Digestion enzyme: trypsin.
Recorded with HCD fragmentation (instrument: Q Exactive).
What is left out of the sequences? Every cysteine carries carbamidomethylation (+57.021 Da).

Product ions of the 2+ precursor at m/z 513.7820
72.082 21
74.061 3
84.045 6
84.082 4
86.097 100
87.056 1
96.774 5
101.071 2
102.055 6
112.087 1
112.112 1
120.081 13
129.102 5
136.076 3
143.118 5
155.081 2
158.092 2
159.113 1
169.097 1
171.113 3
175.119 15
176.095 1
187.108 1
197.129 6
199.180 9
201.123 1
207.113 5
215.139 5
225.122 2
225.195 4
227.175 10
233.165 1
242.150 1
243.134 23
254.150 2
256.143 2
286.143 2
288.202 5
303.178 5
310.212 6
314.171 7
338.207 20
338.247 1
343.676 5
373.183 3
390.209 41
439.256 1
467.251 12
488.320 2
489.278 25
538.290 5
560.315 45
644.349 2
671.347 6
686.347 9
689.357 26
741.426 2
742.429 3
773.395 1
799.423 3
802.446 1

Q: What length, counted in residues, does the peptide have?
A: Length: 9 residues.

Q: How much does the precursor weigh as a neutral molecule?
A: Evaluating 2 × (m/z − 1.00728) gives 1025.549 Da.

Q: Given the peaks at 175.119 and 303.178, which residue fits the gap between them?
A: Taking the difference yields 128.059, in agreement with glutamine (Q), residue mass 128.059.

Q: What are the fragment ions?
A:
175.119  y1 +R
303.178  y2 +Q
390.209  y3 +S
489.278  y4 +V
560.315  y5 +A
689.357  y6 +E
802.446  y7 +L
225.122  b2 +[-17.0265]-QL
338.207  b3 +L
467.251  b4 +E
538.290  b5 +A
158.092  y1-NH3
373.183  y3-NH3
671.347  y6-H2O
207.113  b2-H2O
84.045  a1
197.129  a2
310.212  a3
439.256  a4
143.118  int. AV-CO
159.113  int. VS-CO
169.097  int. VS-H2O
171.113  int. AV
187.108  int. VS
199.180  int. LL-CO
215.139  int. LE-CO
227.175  int. LL
243.134  int. LE
314.171  int. LEA
72.082  imm. V
86.097  imm. L/I
101.071  imm. Q
102.055  imm. E
112.087  imm. R-NH3

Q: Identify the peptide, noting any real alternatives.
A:
1. [-17.0265]-QLLEAVSQR	firm, 99%

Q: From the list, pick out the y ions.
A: y1, y2, y3, y4, y5, y6 and y7.

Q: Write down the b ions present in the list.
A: b2, b3, b4 and b5.

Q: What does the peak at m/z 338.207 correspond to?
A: m/z 338.207: b3, the first 3 residues (QLL), charge 1+.

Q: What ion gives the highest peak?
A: The peak at m/z 86.097 is the ion imm. L/I, which here means the immonium ion of leucine or isoleucine.